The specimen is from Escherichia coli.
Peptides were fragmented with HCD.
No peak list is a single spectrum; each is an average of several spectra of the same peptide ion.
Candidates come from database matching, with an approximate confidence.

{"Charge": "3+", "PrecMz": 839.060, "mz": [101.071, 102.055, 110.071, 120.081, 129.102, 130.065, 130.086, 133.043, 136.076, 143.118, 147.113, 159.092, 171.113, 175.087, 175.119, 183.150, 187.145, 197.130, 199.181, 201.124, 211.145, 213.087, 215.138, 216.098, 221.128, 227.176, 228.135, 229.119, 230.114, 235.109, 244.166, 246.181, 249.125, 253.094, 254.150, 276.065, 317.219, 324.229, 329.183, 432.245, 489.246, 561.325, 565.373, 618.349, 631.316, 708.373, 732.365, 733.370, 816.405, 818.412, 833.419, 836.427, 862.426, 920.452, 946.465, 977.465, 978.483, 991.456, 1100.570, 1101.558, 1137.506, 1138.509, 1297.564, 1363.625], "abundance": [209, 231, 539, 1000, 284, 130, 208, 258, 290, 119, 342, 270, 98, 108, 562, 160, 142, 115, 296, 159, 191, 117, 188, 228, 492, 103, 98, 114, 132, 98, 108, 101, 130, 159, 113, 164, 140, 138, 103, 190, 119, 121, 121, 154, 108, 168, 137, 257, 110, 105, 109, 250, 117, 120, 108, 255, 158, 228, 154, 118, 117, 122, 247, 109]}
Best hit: NTLLHEQ(deam)WC(cam)DLLEEN(deam)SVDAVK
Reliability: 55%
Could also be: N(deam)TLLHEQWC(cam)DLLEEN(deam)SVDAVK, 40%
Same sequence; the site is what is uncertain.
Interpreted peaks, assuming the first: y1 = 147.113, y2 = 246.181, y3 = 317.219, y4 = 432.245, y6 = 618.349, y7 = 733.370, y8 = 862.426, y9 = 991.456, b2 = 216.098, b3 = 329.183, b6 = 708.373, y1-H2O = 129.102, y1-NH3 = 130.086, b5-H2O = 561.325, imm E = 102.055, imm H = 110.071, imm C(cam) = 133.043, imm W = 159.092